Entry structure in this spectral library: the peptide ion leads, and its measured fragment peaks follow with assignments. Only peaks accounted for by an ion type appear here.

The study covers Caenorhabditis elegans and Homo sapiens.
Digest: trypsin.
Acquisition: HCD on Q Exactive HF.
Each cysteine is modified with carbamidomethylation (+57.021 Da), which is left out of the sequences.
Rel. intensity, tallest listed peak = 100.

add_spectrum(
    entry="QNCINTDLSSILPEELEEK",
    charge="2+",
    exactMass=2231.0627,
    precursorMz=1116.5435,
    msms=[(226.082, 14, "b2-NH3"), (227.103, 10, "internal-PE"), (243.109, 21, "b2"), (356.145, 17, "internal-PEE"), (386.113, 43, "b3-NH3"), (387.189, 10, "y3-H2O"), (403.139, 26, "b3"), (469.229, 14, "internal-LPEE"), (518.283, 16, "y4"), (598.273, 15, "internal-PEELE"), (727.312, 11, "internal-PEELEE"), (873.422, 100, "y7"), (986.506, 32, "y8"), (1186.620, 11, "y10"), (1273.653, 17, "y11"), (1716.853, 10, "y15")]
)
Estimated confidence: very strong, 99%

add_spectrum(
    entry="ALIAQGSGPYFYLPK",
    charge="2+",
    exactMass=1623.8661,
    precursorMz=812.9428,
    msms=[(120.081, 12, "imm. F"), (129.102, 15, "y1-H2O"), (130.086, 9, "y1-NH3"), (136.076, 14, "imm. Y"), (147.113, 17, "y1"), (157.134, 56, "a2"), (185.129, 100, "b2"), (200.103, 16, "internal-AQ"), (211.144, 9, "internal-LP"), (226.156, 12, "y2-H2O"), (244.166, 73, "y2"), (261.124, 7, "internal-PY"), (298.213, 55, "b3"), (313.187, 12, "internal-IAQ"), (357.250, 17, "y3"), (369.250, 13, "b4"), (408.192, 7, "internal-PYF"), (520.315, 11, "y4"), (667.382, 8, "y5"), (927.496, 7, "y7"), (984.521, 10, "y8"), (1071.546, 9, "y9"), (1128.574, 29, "y10"), (1239.605, 8, "y11-NH3"), (1327.672, 13, "y12")]
)
Estimated confidence: very strong, 99%